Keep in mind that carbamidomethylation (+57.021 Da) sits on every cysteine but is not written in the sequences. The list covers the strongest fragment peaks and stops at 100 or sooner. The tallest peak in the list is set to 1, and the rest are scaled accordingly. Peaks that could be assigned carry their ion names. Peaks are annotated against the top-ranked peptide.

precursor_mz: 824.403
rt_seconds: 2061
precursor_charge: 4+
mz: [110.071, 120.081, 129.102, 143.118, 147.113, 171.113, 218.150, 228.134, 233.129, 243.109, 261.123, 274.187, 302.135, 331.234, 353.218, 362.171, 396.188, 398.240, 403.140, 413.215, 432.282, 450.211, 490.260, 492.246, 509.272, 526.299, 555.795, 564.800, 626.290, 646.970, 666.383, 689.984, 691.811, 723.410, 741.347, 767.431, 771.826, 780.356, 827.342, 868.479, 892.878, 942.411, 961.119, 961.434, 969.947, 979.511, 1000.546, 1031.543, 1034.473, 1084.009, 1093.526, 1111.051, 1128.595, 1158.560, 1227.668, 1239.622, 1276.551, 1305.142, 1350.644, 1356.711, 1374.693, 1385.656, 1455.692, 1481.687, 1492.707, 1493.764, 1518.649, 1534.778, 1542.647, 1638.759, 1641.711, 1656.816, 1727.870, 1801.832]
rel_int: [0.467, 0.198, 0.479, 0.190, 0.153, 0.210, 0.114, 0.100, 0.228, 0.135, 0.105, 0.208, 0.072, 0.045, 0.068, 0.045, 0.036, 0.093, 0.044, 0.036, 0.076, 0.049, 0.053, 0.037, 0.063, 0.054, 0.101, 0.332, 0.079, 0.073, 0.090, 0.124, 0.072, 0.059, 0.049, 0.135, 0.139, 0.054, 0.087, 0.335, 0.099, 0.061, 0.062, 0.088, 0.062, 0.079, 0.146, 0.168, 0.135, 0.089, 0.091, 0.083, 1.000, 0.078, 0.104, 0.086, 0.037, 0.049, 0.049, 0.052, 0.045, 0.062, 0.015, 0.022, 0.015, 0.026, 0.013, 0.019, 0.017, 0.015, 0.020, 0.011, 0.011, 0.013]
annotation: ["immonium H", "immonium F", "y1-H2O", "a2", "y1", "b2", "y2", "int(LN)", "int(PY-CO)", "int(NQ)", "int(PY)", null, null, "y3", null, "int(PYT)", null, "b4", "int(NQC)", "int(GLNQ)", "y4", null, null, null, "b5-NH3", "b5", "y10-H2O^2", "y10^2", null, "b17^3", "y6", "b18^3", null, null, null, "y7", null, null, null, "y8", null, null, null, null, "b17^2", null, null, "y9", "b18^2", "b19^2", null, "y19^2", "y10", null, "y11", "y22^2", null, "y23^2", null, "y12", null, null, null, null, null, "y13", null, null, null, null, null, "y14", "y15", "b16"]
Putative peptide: LGLNQCMSGIINHEAYHEVPYTTSFTLAK
Match confidence: 0.99
Chemical formula: C146H224N38O45S2
Theoretical neutral mass: 3293.5849 Da
Taxon: Homo sapiens
Measured neutral mass: 3293.583 Da
Order not fixed by the main ion series: L1-G2, L3-N4, S8-I10, I11-E14, S24-F25

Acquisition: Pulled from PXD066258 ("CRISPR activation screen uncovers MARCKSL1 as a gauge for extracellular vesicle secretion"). Material from Homo sapiens was analysed. The protease used was trypsin. Peptides were fragmented with HCD.